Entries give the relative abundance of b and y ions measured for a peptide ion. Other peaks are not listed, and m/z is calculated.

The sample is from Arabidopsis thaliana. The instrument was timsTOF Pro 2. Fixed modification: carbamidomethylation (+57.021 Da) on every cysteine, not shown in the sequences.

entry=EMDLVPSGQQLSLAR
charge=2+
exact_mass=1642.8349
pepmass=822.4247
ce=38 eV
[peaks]
376.117|732 "b3"
489.201|444 "b4"
559.356|399 "y5"
588.270|739 "b5"
872.495|608 "y8"
959.527|379 "y9"
1056.580|1000 "y10"
1155.648|379 "y11"
$$$$

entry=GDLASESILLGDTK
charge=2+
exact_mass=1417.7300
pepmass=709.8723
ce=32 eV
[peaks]
286.140|508 "b3"
420.209|238 "y4"
444.209|433 "b5"
533.293|521 "y5"
573.251|271 "b6"
646.377|421 "y6"
759.461|171 "y7"
773.368|221 "b8"
846.493|312 "y8"
886.452|283 "b9"
975.536|425 "y9"
999.536|254 "b10"
1062.568|1000 "y10"
1133.605|213 "y11"
$$$$

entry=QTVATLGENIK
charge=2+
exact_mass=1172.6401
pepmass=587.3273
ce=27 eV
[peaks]
374.240|586 "y3"
503.282|667 "y4"
560.304|586 "y5"
673.388|1000 "y6"
774.436|465 "y7"
845.473|697 "y8"
944.541|545 "y9"
1045.589|556 "y10"
$$$$